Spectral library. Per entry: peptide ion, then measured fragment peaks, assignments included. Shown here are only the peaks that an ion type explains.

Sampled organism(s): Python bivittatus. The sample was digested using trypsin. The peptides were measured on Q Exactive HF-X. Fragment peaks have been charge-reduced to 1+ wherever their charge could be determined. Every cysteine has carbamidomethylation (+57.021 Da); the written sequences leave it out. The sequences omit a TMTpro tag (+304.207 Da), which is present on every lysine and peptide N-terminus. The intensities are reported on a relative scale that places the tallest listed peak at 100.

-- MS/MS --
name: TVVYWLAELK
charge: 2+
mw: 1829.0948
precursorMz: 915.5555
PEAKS
"136.076","3" (immonium Y)
"159.092","6" (immonium W)
"305.214","16" (whole tag)
"350.150","2" (int. YW)
"378.267","5" (a1)
"406.262","38" (b1)
"451.320","54" (y1)
"477.336","8" (a2)
"487.320","9" (b2-H2O)
"505.331","47" (b2)
"564.404","32" (y2)
"576.404","8" (a3)
"604.399","60" (b3)
"675.435","4" (y3-H2O)
"693.447","26" (y3)
"739.466","9" (a4)
"764.484","37" (y4)
"767.462","62" (b4)
"877.568","30" (y5)
"925.547","13" (a5)
"953.542","35" (b5)
"1038.634","3" (a6)
"1063.647","26" (y6)
"1066.627","35" (b6)
"1137.663","20" (b7)
"1226.711","23" (y7)
"1238.717","2" (a8)
"1266.706","28" (b8)
"1325.777","10" (y8)
"1379.789","9" (b9)
"1424.847","7" (y9)
"1830.101","100" (precursor)
Match probability: 99%

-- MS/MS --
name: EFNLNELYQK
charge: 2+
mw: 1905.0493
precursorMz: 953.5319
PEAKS
"120.081","6" (immonium F)
"136.076","4" (immonium Y)
"305.214","27" (whole tag)
"406.262","11" (a1)
"434.257","41" (b1)
"451.320","50" (y1)
"553.331","5" (a2)
"561.369","3" (y2-H2O)
"562.352","8" (y2-NH3)
"579.379","29" (y2)
"581.326","16" (b2)
"667.374","5" (a3)
"695.369","36" (b3)
"742.442","38" (y3)
"780.458","9" (a4)
"808.453","24" (b4)
"855.526","22" (y4)
"922.495","22" (b5)
"944.532","3" (precursor-H2O²⁺)
"966.557","4" (y5-H2O)
"984.569","11" (y5)
"1023.542","9" (a6)
"1051.538","52" (b6)
"1098.612","15" (y6)
"1136.630","5" (a7)
"1147.597","6" (b7-NH3)
"1164.621","39" (b7)
"1211.697","8" (y7)
"1299.690","6" (a8)
"1310.664","3" (b8-NH3)
"1325.738","6" (y8)
"1327.687","21" (b8)
"1455.743","12" (b9)
"1472.812","9" (y9)
"1906.055","100" (precursor)
Match probability: 99%

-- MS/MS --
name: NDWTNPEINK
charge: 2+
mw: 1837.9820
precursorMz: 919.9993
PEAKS
"305.215","50" (whole tag)
"419.258","28" (b1)
"451.320","82" (y1)
"534.285","100" (b2)
"565.364","84" (y2)
"678.447","43" (y3)
"692.369","15" (a3)
"720.364","38" (b3)
"793.413","7" (a4)
"803.399","10" (b4-H2O)
"821.412","21" (b4)
"822.414","22" (b4 M+1)
"904.542","75" (y5)
"905.546","85" (y5 M+1)
"907.457","8" (a5)
"908.468","9" (a5 M+1)
"917.444","8" (b5-H2O)
"935.455","57" (b5)
"1001.557","7" (y6-NH3)
"1018.585","37" (y6)
"1032.509","6" (b6)
"1119.631","23" (y7)
"1133.553","7" (a7)
"1161.550","52" (b7)
Match probability: 99%